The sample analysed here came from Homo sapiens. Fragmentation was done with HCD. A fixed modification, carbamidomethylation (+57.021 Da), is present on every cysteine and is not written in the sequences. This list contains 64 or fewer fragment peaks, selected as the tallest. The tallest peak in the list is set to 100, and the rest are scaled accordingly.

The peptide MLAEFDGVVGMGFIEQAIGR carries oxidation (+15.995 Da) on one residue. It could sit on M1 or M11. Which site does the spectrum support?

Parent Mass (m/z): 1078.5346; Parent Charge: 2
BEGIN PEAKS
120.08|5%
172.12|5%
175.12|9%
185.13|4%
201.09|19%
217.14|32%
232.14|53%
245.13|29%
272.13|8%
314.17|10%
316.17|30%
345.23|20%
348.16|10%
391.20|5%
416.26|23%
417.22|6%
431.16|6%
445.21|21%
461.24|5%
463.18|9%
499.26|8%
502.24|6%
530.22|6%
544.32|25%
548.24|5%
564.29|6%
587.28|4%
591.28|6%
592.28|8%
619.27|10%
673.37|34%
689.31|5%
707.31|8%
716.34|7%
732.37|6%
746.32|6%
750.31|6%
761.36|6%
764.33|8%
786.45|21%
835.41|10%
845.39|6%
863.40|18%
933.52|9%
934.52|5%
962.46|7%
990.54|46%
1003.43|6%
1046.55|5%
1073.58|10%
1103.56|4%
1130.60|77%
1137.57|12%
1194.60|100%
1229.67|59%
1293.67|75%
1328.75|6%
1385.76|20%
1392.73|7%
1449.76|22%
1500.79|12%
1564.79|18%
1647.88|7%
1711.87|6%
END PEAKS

The site that agrees with b3 at 316.17, y11 at 1194.60 and y12 at 1293.67 is M11 and not M1. M11 is the site: MLAEFDGVVGM(ox)GFIEQAIGR.

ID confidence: very strong, 99%
Interpreted peaks: 1194.60 is y11; 1130.60 is y11-64; 1293.67 is y12; 1229.67 is y12-64; 232.14 is y2; 990.54 is y9; 673.37 is y6; 217.14 is a2; 316.17 is b3; 245.13 is b2; 544.32 is y5; 416.26 is y4; 1449.76 is y14; 786.45 is y7; 445.21 is b4; 1385.76 is y14-64; 345.23 is y3; 201.09 is int. AE; 863.40 is b8; 1564.79 is y15; 1500.79 is y15-64; 1137.57 is y10; 348.16 is int. AEF; 314.17 is int. LAE; 1073.58 is y10-64; 835.41 is a8; 463.18 is int. AEFD; 175.12 is y1; 933.52 is y8; 764.33 is b7; 707.31 is b6; 272.13 is int. DGV; 592.28 is b5; 1392.73 is y13; 564.29 is a5; 1328.75 is y13-64; 417.22 is a4; 845.39 is b8-18; 746.32 is b7-18; 461.24 is int. LAEF; 120.08 is imm. F; 185.13 is int. LA